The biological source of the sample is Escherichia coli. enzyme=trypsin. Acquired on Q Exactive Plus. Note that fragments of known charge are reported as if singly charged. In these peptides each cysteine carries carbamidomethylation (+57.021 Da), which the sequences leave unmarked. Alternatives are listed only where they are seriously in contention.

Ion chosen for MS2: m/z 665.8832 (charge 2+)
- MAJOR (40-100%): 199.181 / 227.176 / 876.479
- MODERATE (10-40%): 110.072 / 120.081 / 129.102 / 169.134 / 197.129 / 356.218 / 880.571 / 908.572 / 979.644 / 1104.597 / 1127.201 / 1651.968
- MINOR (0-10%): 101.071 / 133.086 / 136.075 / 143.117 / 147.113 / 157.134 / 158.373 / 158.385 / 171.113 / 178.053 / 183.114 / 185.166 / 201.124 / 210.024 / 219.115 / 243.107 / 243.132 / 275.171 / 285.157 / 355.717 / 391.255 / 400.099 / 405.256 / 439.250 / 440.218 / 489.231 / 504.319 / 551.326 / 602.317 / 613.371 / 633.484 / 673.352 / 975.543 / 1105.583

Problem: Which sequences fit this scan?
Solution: LIEVPVEYIAGK, 99%

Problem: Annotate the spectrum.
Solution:
147.113	y1
275.171	y3
551.326	y5
876.479	y8
975.543	y9
1104.597	y10
227.176	b2
356.218	b3
129.102	y1-H2O
199.181	a2
169.134	internal VP-CO
197.129	internal VP
243.132	internal IE
489.231	internal PVEY
602.317	internal PVEYI
673.352	internal PVEYIA
136.075	immonium Y

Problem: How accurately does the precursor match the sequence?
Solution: Calc. m/z 665.8845, error -1.9 ppm.

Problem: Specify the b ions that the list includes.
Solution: b2 and b3.